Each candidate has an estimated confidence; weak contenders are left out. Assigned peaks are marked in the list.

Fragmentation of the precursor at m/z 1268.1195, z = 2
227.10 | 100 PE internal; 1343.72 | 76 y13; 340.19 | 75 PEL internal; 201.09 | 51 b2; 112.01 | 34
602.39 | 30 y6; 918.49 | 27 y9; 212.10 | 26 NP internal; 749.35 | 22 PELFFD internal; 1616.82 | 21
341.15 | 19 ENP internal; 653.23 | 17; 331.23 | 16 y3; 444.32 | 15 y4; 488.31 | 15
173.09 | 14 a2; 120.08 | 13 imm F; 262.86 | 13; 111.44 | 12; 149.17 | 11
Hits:
1. AEENPELFFDPNTLSNDGTIALK: high, 90%
Mods: none
Chemical formula: C112H171N27O40
Precursor error: +2.7 ppm
Matched intensity: 80%
Bonds covered: 6 of 22
Neutral mass: 2534.224 Da

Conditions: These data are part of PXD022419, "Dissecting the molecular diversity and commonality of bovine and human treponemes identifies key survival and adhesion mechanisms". Sample conditions: organism: Treponema pedis; material: cell pellet. The digestion used trypsin. Which instrument? Q Exactive.